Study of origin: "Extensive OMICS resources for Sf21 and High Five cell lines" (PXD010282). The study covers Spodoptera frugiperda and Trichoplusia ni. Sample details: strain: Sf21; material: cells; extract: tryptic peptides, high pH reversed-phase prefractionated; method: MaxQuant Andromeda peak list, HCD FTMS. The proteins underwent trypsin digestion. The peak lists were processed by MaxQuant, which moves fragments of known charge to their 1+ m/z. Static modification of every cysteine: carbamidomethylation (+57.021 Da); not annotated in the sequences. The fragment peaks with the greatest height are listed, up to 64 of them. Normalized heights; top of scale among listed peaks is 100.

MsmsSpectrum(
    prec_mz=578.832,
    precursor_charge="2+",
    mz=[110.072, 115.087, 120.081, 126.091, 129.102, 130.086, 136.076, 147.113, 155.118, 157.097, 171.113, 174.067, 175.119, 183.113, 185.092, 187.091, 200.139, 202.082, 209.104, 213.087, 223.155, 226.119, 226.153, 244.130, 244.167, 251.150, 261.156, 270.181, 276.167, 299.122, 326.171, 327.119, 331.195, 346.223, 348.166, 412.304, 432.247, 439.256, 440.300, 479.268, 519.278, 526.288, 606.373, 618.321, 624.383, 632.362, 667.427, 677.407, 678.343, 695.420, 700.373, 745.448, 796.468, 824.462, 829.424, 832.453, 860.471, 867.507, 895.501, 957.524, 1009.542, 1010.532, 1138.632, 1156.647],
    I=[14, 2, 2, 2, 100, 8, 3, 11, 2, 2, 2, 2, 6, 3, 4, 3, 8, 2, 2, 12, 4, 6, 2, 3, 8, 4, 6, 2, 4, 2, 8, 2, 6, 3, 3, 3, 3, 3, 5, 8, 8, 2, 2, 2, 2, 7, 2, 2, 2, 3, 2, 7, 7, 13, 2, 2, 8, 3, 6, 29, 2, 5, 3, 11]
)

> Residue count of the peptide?
A total of 11 residues.

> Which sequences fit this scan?
1. AKPDILSTSPK (secure)

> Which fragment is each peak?
129.102	y1-H2O
957.524	y9
147.113	y1
200.139	b2
326.171	PDI internal
244.167	y2
130.086	y1-NH3
519.278	y5
860.471	y8
479.268	y9²⁺
745.448	y7
632.362	y6
331.195	y3
895.501	b9-H2O
183.113	b2-NH3
439.256	PDIL internal
432.247	y4
226.153	y2-H2O
526.288	PDILS internal

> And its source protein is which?
Uncharacterized protein LOC118268974 (LOC118268974, A0A9R0D4N4, Spodoptera frugiperda), residues 658 to 668 (shared; other genes: 1).